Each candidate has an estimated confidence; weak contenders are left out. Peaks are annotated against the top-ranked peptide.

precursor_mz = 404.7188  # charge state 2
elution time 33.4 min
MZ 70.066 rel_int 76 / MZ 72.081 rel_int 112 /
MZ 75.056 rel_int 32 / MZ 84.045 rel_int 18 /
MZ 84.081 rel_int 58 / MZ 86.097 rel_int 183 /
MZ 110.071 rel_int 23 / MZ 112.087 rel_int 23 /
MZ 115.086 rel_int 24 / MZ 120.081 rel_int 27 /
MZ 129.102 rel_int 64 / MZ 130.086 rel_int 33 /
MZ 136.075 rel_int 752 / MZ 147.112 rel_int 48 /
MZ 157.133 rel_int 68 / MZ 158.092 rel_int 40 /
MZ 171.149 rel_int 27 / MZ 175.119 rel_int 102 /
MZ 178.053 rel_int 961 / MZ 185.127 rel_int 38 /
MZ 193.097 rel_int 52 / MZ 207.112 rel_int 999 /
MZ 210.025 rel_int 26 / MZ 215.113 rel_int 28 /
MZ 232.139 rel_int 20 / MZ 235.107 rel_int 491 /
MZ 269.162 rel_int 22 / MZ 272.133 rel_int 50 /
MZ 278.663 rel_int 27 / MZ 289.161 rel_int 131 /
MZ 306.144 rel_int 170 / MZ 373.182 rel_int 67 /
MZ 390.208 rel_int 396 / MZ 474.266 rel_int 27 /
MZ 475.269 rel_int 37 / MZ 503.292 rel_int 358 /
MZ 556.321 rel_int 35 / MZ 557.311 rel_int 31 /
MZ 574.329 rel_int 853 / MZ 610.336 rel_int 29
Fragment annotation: 175.12 y1 +R, 232.14 y2 +G, 289.16 y3 +G, 390.21 y4 +T, 503.29 y5 +L, 574.33 y6 +A, 235.11 b2 +AY, 306.14 b3 +A, 158.09 y1-NH3, 215.11 y2-NH3, 272.13 y3-NH3, 373.18 y4-NH3, 556.32 y6-H2O, 278.66 y6-H2O^2, 207.11 a2, 157.13 internal AL-CO, 185.13 internal AL, 86.10 imm L/I, 112.09 imm R-NH3, 136.08 imm Y
Sequence: AYALTGGR
Certainty: 0.99
Close rivals: none close
Modified residues: none | Chemical formula: C35H57N11O11 | Intensity explained: 74% | Bond coverage: 6 of 7 | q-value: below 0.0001 | Measured neutral mass: 807.423 Da | Order not fixed by the main ion series: A1-Y2

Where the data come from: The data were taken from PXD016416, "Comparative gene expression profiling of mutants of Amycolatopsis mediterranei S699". The sample was taken from Amycolatopsis mediterranei S699. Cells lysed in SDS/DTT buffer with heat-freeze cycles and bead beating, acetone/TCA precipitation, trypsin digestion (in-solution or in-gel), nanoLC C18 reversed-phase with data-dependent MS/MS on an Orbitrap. Proteolytic enzyme: trypsin. Tandem mass spectra were obtained on Q Exactive.